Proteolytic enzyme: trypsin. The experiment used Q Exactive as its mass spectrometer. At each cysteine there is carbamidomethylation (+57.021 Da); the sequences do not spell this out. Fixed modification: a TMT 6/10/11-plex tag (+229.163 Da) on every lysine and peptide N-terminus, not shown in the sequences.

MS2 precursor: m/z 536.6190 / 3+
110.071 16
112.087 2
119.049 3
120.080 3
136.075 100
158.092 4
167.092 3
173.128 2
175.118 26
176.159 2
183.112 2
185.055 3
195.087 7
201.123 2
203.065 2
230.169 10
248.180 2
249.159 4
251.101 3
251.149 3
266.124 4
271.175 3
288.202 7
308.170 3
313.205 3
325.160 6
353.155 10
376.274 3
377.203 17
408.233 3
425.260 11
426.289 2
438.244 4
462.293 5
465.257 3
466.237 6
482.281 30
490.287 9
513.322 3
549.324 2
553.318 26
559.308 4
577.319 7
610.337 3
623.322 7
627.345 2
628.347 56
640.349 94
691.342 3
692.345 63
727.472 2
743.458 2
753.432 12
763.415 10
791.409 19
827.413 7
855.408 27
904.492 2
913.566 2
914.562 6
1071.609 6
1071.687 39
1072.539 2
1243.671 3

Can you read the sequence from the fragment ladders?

The precursor, m/z 536.6190 with charge state 3+, has neutral mass 1606.835 Da.

y ladder, read from the C-terminal end, beginning with water plus a proton (19.018):
y1 175.118: +156.100 = R
y2 288.202: +113.084 = L/I
y3 425.260: +137.058 = H
y4 482.281: +57.021 = G
y5 553.318: +71.037 = A
y6 640.349: +87.031 = S
y7 753.432: +113.083 = L/I
Going from the last y ion to the whole peptide (MH+): 854.41 = residues left unassigned

We read the b series from the N-terminus, starting from a proton (1.007):
b1 377.203: +376.196 = M(+15.99) with the terminal +229.16
b2 490.287: +113.084 = L/I
b3 577.319: +87.032 = S
b4 692.345: +115.026 = D
b5 855.408: +163.063 = Y

matched_peptide = M[Oxidation]LSDYISAGHLR; calculated_mass = 1606.834 Da. These steps cannot tell L from I.

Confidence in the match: 99%
Annotated peaks: 110.071 imm. H, 112.087 imm. R-NH3, 136.075 imm. Y, 158.092 y1-NH3, 167.092 int GH-CO, 173.128 int LS-CO, 175.118 y1, 183.112 int LS-H2O, 185.055 int SD-H2O, 195.087 int GH, 201.123 int LS, 203.065 int SD, 230.169 tag ion, 251.149 int HL, 266.124 int AGH, 271.175 y2-NH3, 288.202 y2, 308.170 int GHL, 353.155 int SAGH, 377.203 b1, 408.233 y3-NH3, 425.260 y3, 426.289 b2-CH4SO, 462.293 a2, 465.257 y4-NH3, 482.281 y4, 490.287 b2, 513.322 b3-CH4SO, 549.324 a3, 553.318 y5, 559.308 b3-H2O, 577.319 b3, 623.322 y6-NH3, 628.347 b4-CH4SO, 640.349 y6, 692.345 b4, 753.432 y7, 791.409 b5-CH4SO, 827.413 a5, 855.408 b5, 904.492 b6-CH4SO